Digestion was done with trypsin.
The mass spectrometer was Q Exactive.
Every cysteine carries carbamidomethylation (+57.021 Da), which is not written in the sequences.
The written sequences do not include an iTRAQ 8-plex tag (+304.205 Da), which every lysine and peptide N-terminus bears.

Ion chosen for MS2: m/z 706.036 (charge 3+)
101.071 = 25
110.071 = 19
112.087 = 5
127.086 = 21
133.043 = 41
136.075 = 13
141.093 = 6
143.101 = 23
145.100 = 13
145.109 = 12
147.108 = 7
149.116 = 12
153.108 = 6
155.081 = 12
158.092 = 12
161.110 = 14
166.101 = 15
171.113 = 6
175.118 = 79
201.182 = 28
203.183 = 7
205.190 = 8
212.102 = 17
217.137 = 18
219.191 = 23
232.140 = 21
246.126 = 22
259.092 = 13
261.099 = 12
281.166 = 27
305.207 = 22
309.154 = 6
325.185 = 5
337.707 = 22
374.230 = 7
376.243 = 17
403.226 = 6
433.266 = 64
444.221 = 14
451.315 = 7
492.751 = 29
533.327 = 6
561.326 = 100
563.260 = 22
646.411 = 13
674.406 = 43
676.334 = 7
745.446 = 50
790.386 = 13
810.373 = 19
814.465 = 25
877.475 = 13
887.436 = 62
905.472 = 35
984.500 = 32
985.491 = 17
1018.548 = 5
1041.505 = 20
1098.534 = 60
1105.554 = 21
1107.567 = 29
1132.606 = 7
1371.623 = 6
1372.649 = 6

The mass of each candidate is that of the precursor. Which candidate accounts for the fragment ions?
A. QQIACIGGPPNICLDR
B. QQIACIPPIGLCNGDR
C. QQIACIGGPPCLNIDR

Option A: QQIACIGGPPNICLDR. b and y ions matched to peaks: 18 for A, 8 for B and 16 for C.

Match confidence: 99%
Fragment ions: y1 at 175.118 | y3 at 403.226 | y4 at 563.260 | y5 at 676.334 | y6 at 790.386 | y7 at 887.436 | y7++ at 444.221 | y8 at 984.500 | y8++ at 492.751 | y9 at 1041.505 | y10 at 1098.534 | y12 at 1371.623 | b1 at 433.266 | b2 at 561.326 | b3 at 674.406 | b4 at 745.446 | b5 at 905.472 | b6 at 1018.548 | b8 at 1132.606 | y1-NH3 at 158.092 | a2 at 533.327 | a3 at 646.411 | a5 at 877.475 | GP-CO internal at 127.086 | GP internal at 155.081 | IG internal at 171.113 | PN internal at 212.102 | PPN internal at 309.154 | PNI internal at 325.185 | imm. Q at 101.071 | imm. R-NH3 at 112.087 | imm. C(cam) at 133.043